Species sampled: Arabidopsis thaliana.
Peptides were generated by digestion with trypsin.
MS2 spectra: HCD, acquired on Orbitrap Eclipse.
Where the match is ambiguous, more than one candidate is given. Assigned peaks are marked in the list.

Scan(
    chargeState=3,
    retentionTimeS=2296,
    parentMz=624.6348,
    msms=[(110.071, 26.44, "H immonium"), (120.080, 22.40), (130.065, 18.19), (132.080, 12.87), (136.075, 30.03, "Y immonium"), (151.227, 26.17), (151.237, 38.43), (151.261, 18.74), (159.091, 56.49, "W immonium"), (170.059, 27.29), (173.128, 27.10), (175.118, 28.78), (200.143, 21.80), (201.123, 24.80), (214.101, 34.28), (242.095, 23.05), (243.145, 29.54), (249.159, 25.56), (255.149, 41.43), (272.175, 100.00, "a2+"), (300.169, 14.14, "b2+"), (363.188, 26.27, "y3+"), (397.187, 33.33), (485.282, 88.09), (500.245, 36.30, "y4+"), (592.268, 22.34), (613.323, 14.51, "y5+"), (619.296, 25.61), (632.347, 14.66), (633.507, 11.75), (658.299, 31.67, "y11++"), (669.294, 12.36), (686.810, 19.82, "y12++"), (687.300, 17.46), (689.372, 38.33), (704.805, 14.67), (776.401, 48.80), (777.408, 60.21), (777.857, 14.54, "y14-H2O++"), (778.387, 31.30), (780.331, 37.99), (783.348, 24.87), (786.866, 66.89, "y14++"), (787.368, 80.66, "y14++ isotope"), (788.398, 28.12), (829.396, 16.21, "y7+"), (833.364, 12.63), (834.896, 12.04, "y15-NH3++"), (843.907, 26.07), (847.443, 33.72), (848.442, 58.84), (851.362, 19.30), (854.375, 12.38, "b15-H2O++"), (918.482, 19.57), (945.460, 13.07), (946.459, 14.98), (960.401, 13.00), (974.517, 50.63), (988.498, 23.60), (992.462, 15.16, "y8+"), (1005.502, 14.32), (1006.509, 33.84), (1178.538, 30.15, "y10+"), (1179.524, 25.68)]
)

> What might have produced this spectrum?
1) WISLGHGEYSEIHSEK (firm)

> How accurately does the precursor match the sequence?
We calculate m/z 624.6356, so the error is -1.3 ppm.

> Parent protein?
Thioredoxin domain-containing protein 9 homolog (At2g18990, O64628), residues 60 to 75 (not unique: other genes encoding it, 1).